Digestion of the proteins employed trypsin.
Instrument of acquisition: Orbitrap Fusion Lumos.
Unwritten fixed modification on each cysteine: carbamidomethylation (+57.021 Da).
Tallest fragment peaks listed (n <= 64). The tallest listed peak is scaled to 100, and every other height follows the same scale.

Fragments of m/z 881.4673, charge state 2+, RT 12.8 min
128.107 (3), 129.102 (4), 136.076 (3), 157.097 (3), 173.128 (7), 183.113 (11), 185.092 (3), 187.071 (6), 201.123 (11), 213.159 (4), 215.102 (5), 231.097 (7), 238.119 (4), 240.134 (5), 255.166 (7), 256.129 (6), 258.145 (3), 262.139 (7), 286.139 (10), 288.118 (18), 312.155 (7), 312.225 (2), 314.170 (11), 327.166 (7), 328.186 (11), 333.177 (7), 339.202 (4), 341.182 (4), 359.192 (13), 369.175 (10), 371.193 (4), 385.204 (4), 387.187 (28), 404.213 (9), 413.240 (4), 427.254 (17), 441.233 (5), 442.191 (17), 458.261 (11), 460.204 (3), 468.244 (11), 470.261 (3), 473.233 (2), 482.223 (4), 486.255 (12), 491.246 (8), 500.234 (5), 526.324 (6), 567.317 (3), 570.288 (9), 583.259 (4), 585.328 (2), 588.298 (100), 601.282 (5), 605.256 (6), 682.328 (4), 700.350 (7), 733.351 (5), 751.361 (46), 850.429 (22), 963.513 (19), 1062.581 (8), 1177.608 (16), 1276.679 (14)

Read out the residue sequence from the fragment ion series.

The uncharged mass of the precursor at m/z 881.4673 (2+) is 1760.920 Da.

The y series goes from the C-terminus, and its starting value is water plus a proton (19.018):
y2 262.139: +243.121 = a gap that may be D + K, or R + S (this step gives no order)
y3 333.177: +71.038 = A
y4 404.213: +71.036 = A
y5 491.246: +87.033 = S
y6 588.298: +97.052 = P
y7 751.361: +163.063 = Y
y8 850.429: +99.068 = V
y9 963.513: +113.084 = L/I
y10 1062.581: +99.068 = V
y11 1177.608: +115.027 = D
y12 1276.679: +99.071 = V
End of the y ladder to MH+: 485.25 = a gap, not read here

Start at 1.007 (a proton) and follow the b series from the N-terminus:
b2 201.123: +200.116 = a gap that may be L/I + S, or T + V (this step gives no order)
b? 387.187: +186.064 = a gap that may be W, or A + D, or E + G (this step gives no order)
b? 486.255: +99.068 = V
b? 585.328: +99.073 = V
b? 700.350: +115.022 = D

What the steps support is [gap 200.116][gap 186.064]VVDVLVYPSAA[gap 243.121]; they leave the rest open. Leu and Ile weigh the same, so both are written L.

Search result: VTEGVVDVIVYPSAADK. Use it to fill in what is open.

200.116 Da is VT, whose residues add up to 200.116.
186.064 Da is EG, whose residues add up to 186.064.
243.121 Da is DK, whose residues add up to 243.122.
The whole peptide comes to 1760.920 Da, against 1760.920 measured.

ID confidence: 99%
Fragment matches:
129.102  y1-H2O
136.076  immonium Y
157.097  int. GV
173.128  a2
183.113  b2-H2O
185.092  int. PS
187.071  int. EG
201.123  b2
213.159  int. VI
215.102  int. VD
231.097  int. TE
238.119  int. PSA-H2O
256.129  int. PSA
262.139  y2
286.139  int. EGV
288.118  int. TEG
312.155  b3-H2O
312.225  int. VIV
314.170  int. VVD
327.166  int. PSAA
328.186  int. DVI
333.177  y3
359.192  a4
369.175  b4-H2O
371.193  int. GVVD
387.187  b4
404.213  y4
413.240  int. VVDV
427.254  int. VDVI
442.191  int. PSAAD
458.261  a5
468.244  b5-H2O
473.233  y5-H2O
486.255  b5
491.246  y5
567.317  b6-H2O
570.288  y6-H2O
585.328  b6
588.298  y6
700.350  b7
733.351  y7-H2O
751.361  y7
850.429  y8
963.513  y9
1062.581  y10
1177.608  y11
1276.679  y12